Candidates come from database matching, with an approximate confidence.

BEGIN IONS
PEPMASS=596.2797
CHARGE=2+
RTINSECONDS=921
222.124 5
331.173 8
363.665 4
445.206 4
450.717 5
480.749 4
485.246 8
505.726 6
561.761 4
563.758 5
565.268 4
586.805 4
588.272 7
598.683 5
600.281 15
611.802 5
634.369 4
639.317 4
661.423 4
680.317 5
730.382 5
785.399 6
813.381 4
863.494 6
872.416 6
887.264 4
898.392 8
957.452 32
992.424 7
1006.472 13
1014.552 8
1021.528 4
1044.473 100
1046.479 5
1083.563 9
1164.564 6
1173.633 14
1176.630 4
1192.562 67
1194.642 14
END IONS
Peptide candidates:
1. FSGDGKDFYR (prob. 90%)
Mods: none
Molecular formula: C54H74N14O17
Precursor mass error: +7.7 ppm
Cleavages seen: 6 of 9
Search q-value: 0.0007
Organism: Homo sapiens
Specificity: one end was not made by the enzyme
Order taken from the database: G5-K6, F8-R10
Fragment matches: {"y3 +FYR": 485.246, "y4 +D": 600.281, "y6 +GK": 785.399, "y7++ +D": 450.717, "y8 +G": 957.452, "y9 +S": 1044.473}

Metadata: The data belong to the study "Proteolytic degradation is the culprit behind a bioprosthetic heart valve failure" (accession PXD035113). Source species: Homo sapiens. The enzyme used for digestion was trypsin. Which instrument? maXis.